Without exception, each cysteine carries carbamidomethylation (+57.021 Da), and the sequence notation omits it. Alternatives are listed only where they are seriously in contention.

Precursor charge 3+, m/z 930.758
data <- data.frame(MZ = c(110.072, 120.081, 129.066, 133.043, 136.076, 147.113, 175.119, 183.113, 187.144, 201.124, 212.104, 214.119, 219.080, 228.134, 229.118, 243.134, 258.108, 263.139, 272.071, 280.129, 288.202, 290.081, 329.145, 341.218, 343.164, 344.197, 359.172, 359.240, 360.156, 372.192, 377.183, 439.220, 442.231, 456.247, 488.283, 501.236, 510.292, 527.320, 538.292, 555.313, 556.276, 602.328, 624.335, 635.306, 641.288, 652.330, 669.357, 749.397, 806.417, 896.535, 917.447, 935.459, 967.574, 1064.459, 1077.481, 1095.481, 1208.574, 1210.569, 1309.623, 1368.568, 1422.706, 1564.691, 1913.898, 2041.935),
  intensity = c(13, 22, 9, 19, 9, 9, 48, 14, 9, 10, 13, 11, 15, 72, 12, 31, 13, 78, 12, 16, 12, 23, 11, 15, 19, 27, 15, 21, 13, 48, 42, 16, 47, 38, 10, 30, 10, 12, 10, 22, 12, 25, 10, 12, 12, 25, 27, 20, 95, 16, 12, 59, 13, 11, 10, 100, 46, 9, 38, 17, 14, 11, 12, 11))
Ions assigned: y(1) 175.119 | y(2) 288.202 | y(3) 359.240 | y(4) 488.283 | y(5) 602.328 | y(6) 749.397 | y(7) 806.417 | y(8) 935.459 | y(9) 1095.481 | y(10) 1208.574 | y(11) 1309.623 | y(12) 1422.706 | b(3) 372.192 | b(4) 501.236 | b(11) 1368.568 | y(8)-H2O 917.447 | y(9)-H2O 1077.481 | y(16)-NH3 1913.898 | y(17)-NH3 2041.935 | b(13)-H2O 1564.691 | a(3) 344.197 | DL-CO internal 201.124 | DL internal 229.118 | IE internal 243.134 | EC-H2O internal 272.071 | EC internal 290.081 | H immonium 110.072 | F immonium 120.081 | C(cam) immonium 133.043
Peptide: (pyro)-QFIECAQQQHDLTLCEGFNEALR (prob. 0.99)
Modified residues: cyclisation to pyroglutamate on the N-terminus
Share of listed intensity explained: 54%
Bonds covered: 14 of 22
Measured neutral mass: 2789.252 Da

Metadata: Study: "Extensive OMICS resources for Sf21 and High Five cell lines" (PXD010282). Organisms in this study: Spodoptera frugiperda and Trichoplusia ni. Sample conditions: strain: Sf21; material: cells; extract: tryptic peptides, high pH reversed-phase prefractionated; method: MaxQuant Andromeda peak list, HCD FTMS. Protein digestion was performed with trypsin. Fragment m/z values are singly charged equivalents where a charge could be assigned, and as recorded otherwise.